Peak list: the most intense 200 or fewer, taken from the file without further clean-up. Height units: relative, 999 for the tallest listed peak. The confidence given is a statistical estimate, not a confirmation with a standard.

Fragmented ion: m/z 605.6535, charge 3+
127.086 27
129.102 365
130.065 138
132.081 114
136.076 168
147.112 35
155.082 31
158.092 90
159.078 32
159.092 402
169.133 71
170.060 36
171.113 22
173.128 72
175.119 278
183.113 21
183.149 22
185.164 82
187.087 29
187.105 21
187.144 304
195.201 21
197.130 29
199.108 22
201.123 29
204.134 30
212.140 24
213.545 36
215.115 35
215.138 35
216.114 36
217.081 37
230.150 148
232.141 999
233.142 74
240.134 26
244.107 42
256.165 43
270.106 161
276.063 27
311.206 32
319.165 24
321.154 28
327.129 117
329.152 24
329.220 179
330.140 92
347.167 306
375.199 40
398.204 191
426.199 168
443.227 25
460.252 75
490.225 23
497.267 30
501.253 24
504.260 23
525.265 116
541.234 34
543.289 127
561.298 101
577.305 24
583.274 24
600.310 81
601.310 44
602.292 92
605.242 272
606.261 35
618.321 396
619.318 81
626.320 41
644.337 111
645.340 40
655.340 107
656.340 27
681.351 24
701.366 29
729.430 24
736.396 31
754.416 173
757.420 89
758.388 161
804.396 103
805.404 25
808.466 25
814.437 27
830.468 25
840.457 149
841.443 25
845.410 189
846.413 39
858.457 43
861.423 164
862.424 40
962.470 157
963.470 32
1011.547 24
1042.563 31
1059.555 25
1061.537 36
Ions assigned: 127.09 = internal-PG-CO | 155.08 = internal-PG | 158.09 = y1-NH3 | 159.08 = internal-TG | 159.09 = immonium W | 169.13 = internal-VP-CO | 173.13 = internal-VT-CO | 175.12 = y1 | 183.11 = internal-VT-H2O | 187.14 = internal-TI-CO | 197.13 = internal-VP | 201.12 = internal-VT | 212.14 = b2-H2O | 215.12 = y2-NH3 | 215.14 = internal-TI | 216.11 = internal-GW-CO | 230.15 = b2 | 232.14 = y2 | 233.14 = y2 isotope | 244.11 = internal-GW | 256.17 = internal-GVV | 270.11 = internal-PGD | 311.21 = b3-H2O | 319.17 = b7-H2O 2+ | 327.13 = internal-PGDG | 329.22 = b3 | 330.14 = y3-NH3 | 347.17 = y3 | 426.20 = internal-PGDGV | 443.23 = y4-NH3 | 460.25 = y4 | 497.27 = b11-H2O 2+ | 525.27 = internal-PGDGVV | 543.29 = y5-H2O | 561.30 = y5 | 600.31 = y6-H2O | 601.31 = y6-H2O isotope | 618.32 = y6 | 619.32 = y6 isotope | 655.34 = b7 | 656.34 = b7 isotope | 736.40 = b8-H2O | 754.42 = b8 | 804.40 = y7 | 805.40 = y7 isotope | 861.42 = y8 | 862.42 = y8 isotope | 962.47 = y9 | 963.47 = y9 isotope | 1011.55 = b11 | 1061.54 = y10
Candidate: TKVPGDGVVTGWGTIN[Deamidated]GR
Confidence in the match: secure
Mods: deamidation on N16; Formula: C79H127N23O26; Calculated mass: 1813.9323 Da; Error: +3.5 ppm; Cleavages seen: 13 of 17; Order not shown by the fragments: T1-K2, P4-G7

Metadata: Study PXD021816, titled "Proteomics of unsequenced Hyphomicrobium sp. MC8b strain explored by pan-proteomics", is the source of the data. Sampled organism(s): Hyphomicrobium sp. MC8b. Sample details: strain: MC8b; material: cells; medium: mineral minimal medium; time: exponential phase; genome: PRJEB40967. Proteins were cut into peptides with trypsin. Acquisition was done on Q Exactive HF.